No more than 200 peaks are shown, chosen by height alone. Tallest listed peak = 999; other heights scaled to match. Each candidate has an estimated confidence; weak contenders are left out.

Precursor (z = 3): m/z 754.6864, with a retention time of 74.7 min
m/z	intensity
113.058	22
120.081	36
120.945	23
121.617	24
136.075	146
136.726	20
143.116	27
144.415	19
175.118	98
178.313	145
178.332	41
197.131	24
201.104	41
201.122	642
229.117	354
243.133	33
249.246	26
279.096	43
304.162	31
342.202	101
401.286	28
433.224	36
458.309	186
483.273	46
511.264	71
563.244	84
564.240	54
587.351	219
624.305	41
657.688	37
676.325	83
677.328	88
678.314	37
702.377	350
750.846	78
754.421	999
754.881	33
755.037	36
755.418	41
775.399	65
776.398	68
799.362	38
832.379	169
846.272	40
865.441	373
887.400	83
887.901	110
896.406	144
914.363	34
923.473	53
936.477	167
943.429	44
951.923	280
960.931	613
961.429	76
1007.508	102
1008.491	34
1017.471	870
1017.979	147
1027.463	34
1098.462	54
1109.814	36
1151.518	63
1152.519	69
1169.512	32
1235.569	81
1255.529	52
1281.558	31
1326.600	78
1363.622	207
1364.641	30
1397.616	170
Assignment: DLLEQYHGAC(nem)AAYDEGLIR (0.99)
Mods: N-ethylmaleimide on C10
Calculated monoisotopic mass: 2261.0423 Da
Mass error: -2.2 ppm
Intensity explained: 67%
Bonds covered: 15 of 18
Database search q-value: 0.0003
Observed mass: 2261.037 Da
Identified fragments:
175.118  y1
401.286  y3
458.309  y4
587.351  y5
702.377  y6
865.441  y7
433.224  y7^2
936.477  y8
1007.508  y9
1235.569  y10
1363.622  y12
750.846  y13^2
832.379  y14^2
896.406  y15^2
960.931  y16^2
1017.471  y17^2
229.117  b2
342.202  b3
1255.529  b10
1397.616  b12
887.400  y15-H2O^2
887.901  y15-NH3^2
951.923  y16-H2O^2
201.122  a2
243.133  int. LE
279.096  int. YD
136.075  imm. Y
961.429  y16^2 iso1
1017.979  y17^2 iso1

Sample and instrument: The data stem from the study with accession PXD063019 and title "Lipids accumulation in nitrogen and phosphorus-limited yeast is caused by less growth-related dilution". Species listed for the study: Yarrowia lipolytica and Rhodotorula toruloides. Sample details: strain: IFO0880; material: cells; method: label-free data-dependent acquisition, Orbitrap Fusion Lumos. The digesting enzyme was trypsin. MS2 fragmentation method: HCD.